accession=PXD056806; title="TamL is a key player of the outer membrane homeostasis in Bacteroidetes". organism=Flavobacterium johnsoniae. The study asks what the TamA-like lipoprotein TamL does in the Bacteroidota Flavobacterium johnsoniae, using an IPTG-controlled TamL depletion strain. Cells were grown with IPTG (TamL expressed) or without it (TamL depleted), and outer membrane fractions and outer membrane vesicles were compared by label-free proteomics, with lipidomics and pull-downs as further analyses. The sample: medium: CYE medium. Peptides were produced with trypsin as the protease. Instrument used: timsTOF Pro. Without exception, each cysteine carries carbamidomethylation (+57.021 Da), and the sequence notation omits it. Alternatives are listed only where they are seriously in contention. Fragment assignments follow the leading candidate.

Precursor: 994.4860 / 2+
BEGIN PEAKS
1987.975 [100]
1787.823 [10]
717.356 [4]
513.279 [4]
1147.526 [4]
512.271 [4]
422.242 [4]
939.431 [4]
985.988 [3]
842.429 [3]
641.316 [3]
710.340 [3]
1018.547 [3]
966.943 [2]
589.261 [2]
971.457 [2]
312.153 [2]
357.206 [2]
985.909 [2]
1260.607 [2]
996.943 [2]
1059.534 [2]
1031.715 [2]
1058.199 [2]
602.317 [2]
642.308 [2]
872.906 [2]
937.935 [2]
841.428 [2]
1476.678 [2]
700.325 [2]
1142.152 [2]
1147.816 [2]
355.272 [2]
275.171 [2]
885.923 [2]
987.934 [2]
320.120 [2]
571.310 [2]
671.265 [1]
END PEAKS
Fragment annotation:
- 275.171: y2+
- 602.317: y5+
- 717.356: y6+
- 1147.526: y10+
- 1260.607: y11+
- 1476.678: y13+
- 1787.823: y16+
- 937.935: y17++
- 512.271: b5+
- 841.428: b8+
- 700.325: y6-NH3+
- 710.340: b7-H2O+
Best match: ISPDVSEISDDIDNVNQK (confidence 90%)
Modified residues: none | Molecular formula: C82H134N22O35 | Cleavages seen: 8 of 17 | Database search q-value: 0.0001 | Neutral mass: 1986.957 Da | Stretches of unproven order: P3-V5, S6-E7, S9-I12, N14-N16, Q17-K18